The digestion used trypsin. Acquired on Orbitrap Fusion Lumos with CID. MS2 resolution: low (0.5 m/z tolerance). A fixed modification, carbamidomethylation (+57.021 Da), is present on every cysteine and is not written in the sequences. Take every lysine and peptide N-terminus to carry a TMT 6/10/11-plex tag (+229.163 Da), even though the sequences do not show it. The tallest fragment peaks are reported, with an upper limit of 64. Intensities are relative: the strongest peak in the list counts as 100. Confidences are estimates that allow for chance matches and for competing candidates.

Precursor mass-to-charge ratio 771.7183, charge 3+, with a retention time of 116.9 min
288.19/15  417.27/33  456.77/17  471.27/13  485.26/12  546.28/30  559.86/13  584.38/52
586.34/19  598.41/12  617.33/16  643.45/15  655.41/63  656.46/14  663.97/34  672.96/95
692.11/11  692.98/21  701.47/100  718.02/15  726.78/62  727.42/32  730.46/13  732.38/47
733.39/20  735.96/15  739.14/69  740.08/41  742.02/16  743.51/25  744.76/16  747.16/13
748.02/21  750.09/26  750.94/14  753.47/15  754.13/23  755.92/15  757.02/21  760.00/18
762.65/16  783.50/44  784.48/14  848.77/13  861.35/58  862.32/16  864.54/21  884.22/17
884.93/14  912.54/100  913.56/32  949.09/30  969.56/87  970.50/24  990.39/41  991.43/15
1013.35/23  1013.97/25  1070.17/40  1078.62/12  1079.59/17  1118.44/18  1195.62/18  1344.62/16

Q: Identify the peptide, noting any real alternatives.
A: QLLAQEGPEQEEDAEELR, probability 99%

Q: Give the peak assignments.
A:
912.54	b6
701.47	y12²⁺
672.96	y11²⁺
969.56	b7
655.41	b4
726.78	b11²⁺
861.35	y7
584.38	b3
732.38	y6
783.50	b5
990.39	y8
1070.17	b17²⁺
417.27	y3
913.56	b6+i
546.28	y4
949.09	b15²⁺
1013.97	b16²⁺
970.50	b7+i
757.02	y13-H2O²⁺
733.39	y6+i
1118.44	y9
1195.62	b9
1344.62	y11
862.32	y7+i
617.33	y5
288.19	y2
718.02	b11-H2O²⁺
991.43	y8+i
884.93	b14²⁺
784.48	b5+i
656.46	b4+i
559.86	y9²⁺
471.27	b2
848.77	b13²⁺
598.41	b9²⁺

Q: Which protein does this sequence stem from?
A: Rho guanine nucleotide exchange factor 11 (Arhgef11, Q68FM7), residues 1173 to 1190.

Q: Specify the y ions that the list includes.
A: y2, y3, y4, y5, y6, y7, y8, y9, y11 and y12.

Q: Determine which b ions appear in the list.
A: b2, b3, b4, b5, b6, b7, b9, b11, b13, b14, b15, b16 and b17.